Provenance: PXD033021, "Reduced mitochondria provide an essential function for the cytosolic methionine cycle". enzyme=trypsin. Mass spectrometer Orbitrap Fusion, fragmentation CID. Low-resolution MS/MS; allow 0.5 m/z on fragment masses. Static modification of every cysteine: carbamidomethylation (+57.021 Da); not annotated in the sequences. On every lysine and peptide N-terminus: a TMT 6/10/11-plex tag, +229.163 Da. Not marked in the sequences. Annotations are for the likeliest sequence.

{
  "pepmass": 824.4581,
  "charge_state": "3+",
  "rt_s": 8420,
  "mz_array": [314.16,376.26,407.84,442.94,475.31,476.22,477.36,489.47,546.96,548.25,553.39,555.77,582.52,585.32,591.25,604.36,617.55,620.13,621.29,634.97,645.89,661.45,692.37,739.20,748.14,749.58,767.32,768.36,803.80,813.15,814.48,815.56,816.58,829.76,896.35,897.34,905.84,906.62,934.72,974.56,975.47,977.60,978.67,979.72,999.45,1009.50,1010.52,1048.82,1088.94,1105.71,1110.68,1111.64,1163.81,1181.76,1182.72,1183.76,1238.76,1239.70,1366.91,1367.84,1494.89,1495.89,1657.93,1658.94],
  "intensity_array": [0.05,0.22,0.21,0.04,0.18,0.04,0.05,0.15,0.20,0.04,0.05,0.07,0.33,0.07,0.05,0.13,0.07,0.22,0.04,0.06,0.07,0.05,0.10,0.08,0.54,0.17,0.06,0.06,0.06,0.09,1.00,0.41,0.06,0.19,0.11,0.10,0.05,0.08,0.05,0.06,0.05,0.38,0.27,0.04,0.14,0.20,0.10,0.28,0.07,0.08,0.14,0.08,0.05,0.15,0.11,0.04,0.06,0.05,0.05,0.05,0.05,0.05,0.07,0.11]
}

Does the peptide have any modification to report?
No, none to report.

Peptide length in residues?
17 residues.

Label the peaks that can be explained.
376.26: y1+, 407.84: y5++, 475.31: y2+, 476.22: y2+ isotope, 489.47: y6++, 553.39: y7++, 582.52: b8-H2O++, 591.25: b8++, 604.36: y3+, 617.55: y8++, 620.13: b9++, 645.89: y9++, 748.14: b11++, 767.32: b4+, 814.48: y5+, 815.56: y5+ isotope, 829.76: b12++, 896.35: b5+, 934.72: b14++, 977.60: y6+, 978.67: y6+ isotope, 999.45: b15++ or y15-NH3++, 1009.50: b6+, 1010.52: b6+ isotope, 1048.82: b16++, 1105.71: y7+, 1110.68: b7+, 1111.64: b7+ isotope, 1238.76: b9+, 1239.70: b9+ isotope, 1494.89: b11+, 1495.89: b11+ isotope, 1657.93: b12+

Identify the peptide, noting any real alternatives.
NLYFELTAGQQYPIEVK, probability 0.99

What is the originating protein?
Nodal modulator 3 (PAPYR_3891, A0ABQ8UQM5), residues 899 to 915.